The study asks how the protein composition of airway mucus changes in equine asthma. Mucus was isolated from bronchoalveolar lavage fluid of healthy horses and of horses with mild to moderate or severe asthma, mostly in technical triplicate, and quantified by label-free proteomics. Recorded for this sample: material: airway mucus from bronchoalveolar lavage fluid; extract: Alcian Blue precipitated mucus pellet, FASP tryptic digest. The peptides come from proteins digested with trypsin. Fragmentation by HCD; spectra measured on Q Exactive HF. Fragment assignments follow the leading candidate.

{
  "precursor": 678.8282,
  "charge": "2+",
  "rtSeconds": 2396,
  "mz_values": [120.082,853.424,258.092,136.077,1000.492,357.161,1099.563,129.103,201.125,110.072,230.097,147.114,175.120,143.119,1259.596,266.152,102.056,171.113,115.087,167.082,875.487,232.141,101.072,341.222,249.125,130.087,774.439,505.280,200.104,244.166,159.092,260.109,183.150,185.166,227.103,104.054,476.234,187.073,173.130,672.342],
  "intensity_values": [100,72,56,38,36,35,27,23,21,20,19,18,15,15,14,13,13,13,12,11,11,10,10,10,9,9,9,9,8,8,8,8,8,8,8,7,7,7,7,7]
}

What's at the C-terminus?
Arginine, written R.

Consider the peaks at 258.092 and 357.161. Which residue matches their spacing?
The interval measures 99.069 and matches valine (V), residue mass 99.068.

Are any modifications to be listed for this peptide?
Yes. Modification list: carbamidomethylation on C2.

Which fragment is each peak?
102.056 imm. E
120.082 imm. F
175.120 y1
187.073 internal-EG
230.097 a2
232.141 y2
249.125 internal-FT
258.092 b2
260.109 internal-C[+57.0215]V
357.161 b3
853.424 y7
1000.492 y8
1099.563 y9
1259.596 y10

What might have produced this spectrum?
PC[+57.0215]VFPFTFEGR [high]

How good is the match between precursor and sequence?
Compared with the calculated m/z (678.8239), the error amounts to +6.3 ppm.

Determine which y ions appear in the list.
y1, y2, y7, y8, y9 and y10.

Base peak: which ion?
m/z 120.082 is identified as imm. F, representing the immonium ion of phenylalanine.